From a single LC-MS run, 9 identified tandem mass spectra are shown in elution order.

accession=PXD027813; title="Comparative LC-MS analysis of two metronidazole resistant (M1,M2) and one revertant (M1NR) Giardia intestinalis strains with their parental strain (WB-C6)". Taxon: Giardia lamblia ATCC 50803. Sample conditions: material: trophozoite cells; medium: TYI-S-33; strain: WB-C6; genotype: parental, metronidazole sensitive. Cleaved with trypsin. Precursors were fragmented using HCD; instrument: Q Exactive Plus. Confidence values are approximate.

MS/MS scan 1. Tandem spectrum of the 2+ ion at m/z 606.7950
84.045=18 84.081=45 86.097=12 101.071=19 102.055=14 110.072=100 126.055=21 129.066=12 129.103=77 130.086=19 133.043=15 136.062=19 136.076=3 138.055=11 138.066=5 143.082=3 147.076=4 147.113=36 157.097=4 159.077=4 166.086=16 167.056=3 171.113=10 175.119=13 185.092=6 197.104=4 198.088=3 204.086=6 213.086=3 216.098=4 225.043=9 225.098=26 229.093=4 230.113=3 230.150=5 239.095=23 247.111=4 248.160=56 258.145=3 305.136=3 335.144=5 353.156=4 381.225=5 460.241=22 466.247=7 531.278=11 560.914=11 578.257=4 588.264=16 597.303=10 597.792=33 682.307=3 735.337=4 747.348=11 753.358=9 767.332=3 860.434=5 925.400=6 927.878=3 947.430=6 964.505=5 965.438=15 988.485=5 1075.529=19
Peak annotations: 84.045 = immonium E-H2O | 84.081 = immonium K-NH3 | 86.097 = immonium L/I | 101.071 = immonium Q | 102.055 = immonium E | 110.072 = immonium H | 129.103 = y1-H2O | 130.086 = y1-NH3 | 147.113 = y1 | 185.092 = int PD-CO | 197.104 = a2 | 198.088 = int SQ-H2O | 213.086 = int PD | 216.098 = int SQ | 225.098 = b2 | 230.150 = y2-H2O | 248.160 = y2 | 335.144 = b3-H2O | 353.156 = b3 | 460.241 = y4 | 466.247 = b4 | 531.278 = y5 | 597.792 = prec-H2O^2 | 682.307 = b6 | 735.337 = b7-H2O | 747.348 = y7 | 753.358 = b7 | 860.434 = y8 | 947.430 = b9-H2O | 965.438 = b9 | 988.485 = y9 | 1075.529 = y10
Likeliest peptide: HSQISEAPDTK (confident)

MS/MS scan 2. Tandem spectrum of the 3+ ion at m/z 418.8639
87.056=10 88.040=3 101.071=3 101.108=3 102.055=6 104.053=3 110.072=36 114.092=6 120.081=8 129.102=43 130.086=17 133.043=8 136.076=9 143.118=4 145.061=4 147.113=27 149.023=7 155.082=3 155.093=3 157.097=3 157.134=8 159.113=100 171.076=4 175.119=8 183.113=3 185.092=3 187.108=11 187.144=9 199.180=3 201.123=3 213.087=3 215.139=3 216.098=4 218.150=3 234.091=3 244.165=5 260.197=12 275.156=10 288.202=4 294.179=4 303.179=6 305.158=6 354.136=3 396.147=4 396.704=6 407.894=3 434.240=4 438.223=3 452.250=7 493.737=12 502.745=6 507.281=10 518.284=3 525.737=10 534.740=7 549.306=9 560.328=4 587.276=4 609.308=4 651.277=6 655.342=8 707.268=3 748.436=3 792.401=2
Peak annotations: 101.108 = immonium K | 102.055 = immonium E | 104.053 = immonium M | 110.072 = immonium H | 129.102 = y1-H2O | 130.086 = y1-NH3 | 147.113 = y1 | 159.113 = a2 | 187.108 = b2 | 260.197 = y2 | 396.704 = y6^2 | 502.745 = y8-CH4SO^2 | 518.284 = y4 | 525.737 = y8-H2O^2 | 534.740 = y8^2 | 655.342 = y5 | 792.401 = y6
Likeliest peptide: SVEM[Oxidation]HHEELK (confident)

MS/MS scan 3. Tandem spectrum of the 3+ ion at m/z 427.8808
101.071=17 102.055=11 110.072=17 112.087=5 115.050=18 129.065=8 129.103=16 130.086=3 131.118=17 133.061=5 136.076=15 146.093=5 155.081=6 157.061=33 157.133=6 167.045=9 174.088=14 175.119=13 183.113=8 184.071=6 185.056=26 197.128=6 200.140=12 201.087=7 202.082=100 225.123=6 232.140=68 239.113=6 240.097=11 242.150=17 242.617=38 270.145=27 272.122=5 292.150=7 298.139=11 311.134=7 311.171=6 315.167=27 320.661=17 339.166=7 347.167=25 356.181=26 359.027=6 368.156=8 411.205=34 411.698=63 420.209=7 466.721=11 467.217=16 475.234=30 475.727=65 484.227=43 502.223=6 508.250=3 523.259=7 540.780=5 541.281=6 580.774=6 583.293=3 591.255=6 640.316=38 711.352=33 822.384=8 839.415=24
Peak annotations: 101.071 = immonium Q | 110.072 = immonium H | 112.087 = immonium R-NH3 | 129.065 = int AG | 174.088 = y3^2 | 175.119 = y1 | 184.071 = b2-H2O | 185.056 = b2-NH3 | 202.082 = b2 | 232.140 = y2 | 242.150 = int LQ | 242.617 = y4^2 | 292.150 = y5^2 | 298.139 = b3-NH3 | 315.167 = b3 | 320.661 = y6^2 | 347.167 = y3 | 356.181 = y7^2 | 411.205 = y8-H2O^2 | 411.698 = y8-NH3^2 | 420.209 = y8^2 | 475.234 = y9-H2O^2 | 475.727 = y9-NH3^2 | 484.227 = y4 | 540.780 = y10^2 | 541.281 = y10^2 13C | 583.293 = y5 | 640.316 = y6 | 711.352 = y7 | 822.384 = y8-NH3 | 839.415 = y8
Likeliest peptide: SNLQQAGVHDGR (confident)

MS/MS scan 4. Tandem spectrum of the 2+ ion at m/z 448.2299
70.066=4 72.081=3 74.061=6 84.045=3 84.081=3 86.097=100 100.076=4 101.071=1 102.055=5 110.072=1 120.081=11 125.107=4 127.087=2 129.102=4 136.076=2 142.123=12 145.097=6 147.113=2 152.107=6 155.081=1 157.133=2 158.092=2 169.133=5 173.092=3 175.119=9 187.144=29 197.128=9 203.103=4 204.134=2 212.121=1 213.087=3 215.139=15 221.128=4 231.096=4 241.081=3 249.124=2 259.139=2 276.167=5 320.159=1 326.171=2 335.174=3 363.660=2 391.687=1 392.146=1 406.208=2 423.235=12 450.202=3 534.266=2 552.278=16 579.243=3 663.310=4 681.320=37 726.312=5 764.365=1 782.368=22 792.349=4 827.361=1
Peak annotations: 74.061 = immonium T | 84.045 = immonium E-H2O | 86.097 = immonium L/I | 102.055 = immonium E | 120.081 = immonium F | 158.092 = y1-NH3 | 175.119 = y1 | 187.144 = a2 | 197.128 = b2-H2O | 203.103 = int TE-CO | 213.087 = int TE-H2O | 215.139 = b2 | 221.128 = int FT-CO | 231.096 = int TE | 249.124 = int FT | 259.139 = y2-NH3 | 276.167 = y2 | 326.171 = b3-H2O | 391.687 = y6^2 | 406.208 = y3-NH3 | 423.235 = y3 | 534.266 = y4-H2O | 552.278 = y4 | 663.310 = y5-H2O | 681.320 = y5 | 764.365 = y6-H2O | 782.368 = y6
Likeliest peptide: LTEEFTR (confident)

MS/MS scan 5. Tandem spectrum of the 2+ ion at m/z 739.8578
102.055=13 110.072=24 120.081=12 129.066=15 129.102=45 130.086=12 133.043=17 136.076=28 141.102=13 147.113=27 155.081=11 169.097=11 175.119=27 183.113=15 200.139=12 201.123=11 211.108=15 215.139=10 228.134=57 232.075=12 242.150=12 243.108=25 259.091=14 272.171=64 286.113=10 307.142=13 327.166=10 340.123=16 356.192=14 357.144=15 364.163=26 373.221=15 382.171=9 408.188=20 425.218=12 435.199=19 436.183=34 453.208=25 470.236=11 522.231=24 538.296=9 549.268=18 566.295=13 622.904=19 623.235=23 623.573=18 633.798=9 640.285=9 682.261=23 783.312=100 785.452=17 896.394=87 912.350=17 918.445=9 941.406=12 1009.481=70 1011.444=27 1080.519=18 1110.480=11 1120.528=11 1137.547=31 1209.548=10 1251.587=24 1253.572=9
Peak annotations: 129.066 = int GA | 129.102 = y1-H2O | 130.086 = y1-NH3 | 133.043 = immonium C(cam) | 147.113 = y1 | 200.139 = a2 | 211.108 = b2-NH3 | 215.139 = int IT | 228.134 = b2 | 242.150 = int GAL | 243.108 = int NGA | 286.113 = int NNG | 307.142 = y2 | 356.192 = int NGAL | 364.163 = y3 | 382.171 = b4-NH3 | 435.199 = y4 | 453.208 = b5-NH3 | 470.236 = b5 | 522.231 = y5 | 566.295 = b6-NH3 | 682.261 = y6 | 783.312 = y7 | 896.394 = y8 | 1009.481 = y9 | 1080.519 = y10 | 1120.528 = y11-NH3 | 1137.547 = y11 | 1251.587 = y12
Likeliest peptide: LNNGALITC[Carbamidomethyl]SAGC[Carbamidomethyl]K (confident)

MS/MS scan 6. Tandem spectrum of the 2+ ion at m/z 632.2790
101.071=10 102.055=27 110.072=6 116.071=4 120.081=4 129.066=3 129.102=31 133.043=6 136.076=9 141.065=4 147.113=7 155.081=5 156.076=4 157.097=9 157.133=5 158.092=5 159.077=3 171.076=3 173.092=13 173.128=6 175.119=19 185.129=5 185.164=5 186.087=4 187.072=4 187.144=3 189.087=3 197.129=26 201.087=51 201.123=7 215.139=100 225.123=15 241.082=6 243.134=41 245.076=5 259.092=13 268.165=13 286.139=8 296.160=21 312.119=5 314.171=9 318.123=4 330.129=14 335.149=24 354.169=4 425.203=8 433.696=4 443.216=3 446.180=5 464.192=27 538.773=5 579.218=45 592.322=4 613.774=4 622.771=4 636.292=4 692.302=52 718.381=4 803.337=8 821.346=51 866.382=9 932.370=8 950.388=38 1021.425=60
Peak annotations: 102.055 = a1 | 133.043 = immonium C(cam) | 157.133 = int LA-CO | 158.092 = y1-NH3 | 173.092 = int AE-CO | 175.119 = y1 | 185.129 = int LA | 201.087 = int AE | 215.139 = a2 | 225.123 = b2-H2O | 241.082 = int EE-H2O | 243.134 = b2 | 245.076 = int DE | 259.092 = int EE | 296.160 = b3-H2O | 312.119 = int AEE-H2O | 314.171 = b3 | 318.123 = y2-NH3 | 330.129 = int AEE | 335.149 = y2 | 425.203 = b4-H2O | 443.216 = b4 | 446.180 = y3-H2O | 464.192 = y3 | 579.218 = y4 | 692.302 = y5 | 803.337 = y6-H2O | 821.346 = y6 | 932.370 = y7-H2O | 950.388 = y7 | 1021.425 = y8
Likeliest peptide: ELAEELDEC[Carbamidomethyl]R (confident)

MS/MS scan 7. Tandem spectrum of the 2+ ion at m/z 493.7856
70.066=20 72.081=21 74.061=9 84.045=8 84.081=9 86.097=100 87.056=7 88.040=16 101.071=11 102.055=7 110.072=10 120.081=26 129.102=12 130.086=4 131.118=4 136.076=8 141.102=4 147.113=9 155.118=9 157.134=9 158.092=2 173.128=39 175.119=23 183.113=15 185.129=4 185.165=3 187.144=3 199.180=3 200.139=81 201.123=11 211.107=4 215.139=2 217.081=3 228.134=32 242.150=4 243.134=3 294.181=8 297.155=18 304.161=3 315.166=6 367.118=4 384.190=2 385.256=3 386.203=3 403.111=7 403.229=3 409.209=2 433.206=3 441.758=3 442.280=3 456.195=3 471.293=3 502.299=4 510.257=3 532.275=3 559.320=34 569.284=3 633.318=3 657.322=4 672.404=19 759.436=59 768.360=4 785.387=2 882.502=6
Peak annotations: 72.081 = immonium V | 86.097 = immonium L/I | 87.056 = a1 | 88.040 = immonium D | 158.092 = y1-NH3 | 173.128 = int LS-CO | 175.119 = y1 | 183.113 = int LS-H2O | 200.139 = a2 | 201.123 = int LS | 211.107 = b2-NH3 | 228.134 = b2 | 297.155 = b3-H2O | 315.166 = b3 | 386.203 = y3-NH3 | 403.229 = y3 | 502.299 = y4 | 559.320 = y5 | 672.404 = y6 | 759.436 = y7
Likeliest peptide: NLSIGVLDR (confident)

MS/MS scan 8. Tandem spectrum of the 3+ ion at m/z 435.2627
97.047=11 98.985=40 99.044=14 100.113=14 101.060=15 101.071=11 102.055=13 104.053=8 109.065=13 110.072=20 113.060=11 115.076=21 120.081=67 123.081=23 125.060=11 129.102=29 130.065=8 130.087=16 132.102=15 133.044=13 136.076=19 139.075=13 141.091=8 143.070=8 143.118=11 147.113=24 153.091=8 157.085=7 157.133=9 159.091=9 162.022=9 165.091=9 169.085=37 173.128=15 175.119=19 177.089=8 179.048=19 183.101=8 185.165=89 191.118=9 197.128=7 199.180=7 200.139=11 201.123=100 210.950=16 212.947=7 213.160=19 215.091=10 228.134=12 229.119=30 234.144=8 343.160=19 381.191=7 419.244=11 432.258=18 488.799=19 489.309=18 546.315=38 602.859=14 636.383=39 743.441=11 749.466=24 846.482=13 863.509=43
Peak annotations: 120.081 = immonium F | 129.102 = y1-H2O | 130.087 = y1-NH3 | 147.113 = y1 | 185.165 = a2 | 213.160 = b2 | 234.144 = y2 | 343.160 = int DIN | 432.258 = y7^2 | 488.799 = y8^2 | 489.309 = y4 | 546.315 = y9^2 | 602.859 = y10^2 | 636.383 = y5 | 749.466 = y6 | 846.482 = y7-NH3 | 863.509 = y7
Likeliest peptide: VLDINLFRVSK (confident)

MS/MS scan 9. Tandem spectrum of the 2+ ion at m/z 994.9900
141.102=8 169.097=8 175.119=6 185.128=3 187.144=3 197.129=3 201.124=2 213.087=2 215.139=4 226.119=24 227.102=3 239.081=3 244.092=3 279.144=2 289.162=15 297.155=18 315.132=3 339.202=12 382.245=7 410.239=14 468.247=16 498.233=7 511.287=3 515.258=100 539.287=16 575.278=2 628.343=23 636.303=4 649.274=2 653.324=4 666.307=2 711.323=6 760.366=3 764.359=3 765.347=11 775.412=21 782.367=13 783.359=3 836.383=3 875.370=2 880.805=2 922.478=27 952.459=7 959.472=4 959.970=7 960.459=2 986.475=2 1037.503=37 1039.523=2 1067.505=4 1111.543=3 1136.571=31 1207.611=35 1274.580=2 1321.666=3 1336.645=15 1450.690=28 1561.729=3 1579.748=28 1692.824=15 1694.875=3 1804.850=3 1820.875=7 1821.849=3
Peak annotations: 141.102 = a2 | 169.097 = b2 | 175.119 = y1 | 226.119 = int PQ | 227.102 = int PE | 244.092 = int EN | 279.144 = b3-H2O | 289.162 = y2 | 297.155 = b3 | 315.132 = int NEA | 339.202 = int PQL | 382.245 = a4 | 410.239 = b4 | 468.247 = int PQLE | 498.233 = y4-NH3 | 511.287 = a5 | 515.258 = y4 | 539.287 = b5 | 628.343 = y5 | 636.303 = b6-NH3 | 653.324 = b6 | 764.359 = b7-H2O | 765.347 = b7-NH3 | 775.412 = y6 | 782.367 = b7 | 836.383 = b8-NH3 | 922.478 = y7 | 959.472 = y16^2 | 959.970 = y16^2 13C | 986.475 = prec-NH3^2 | 1037.503 = y8 | 1067.505 = b10 | 1136.571 = y9 | 1207.611 = y10 | 1336.645 = y11 | 1450.690 = y12 | 1561.729 = y13-H2O | 1579.748 = y13 | 1692.824 = y14 | 1820.875 = y15
Likeliest peptide: APQLENEAVDFFLPENR (confident)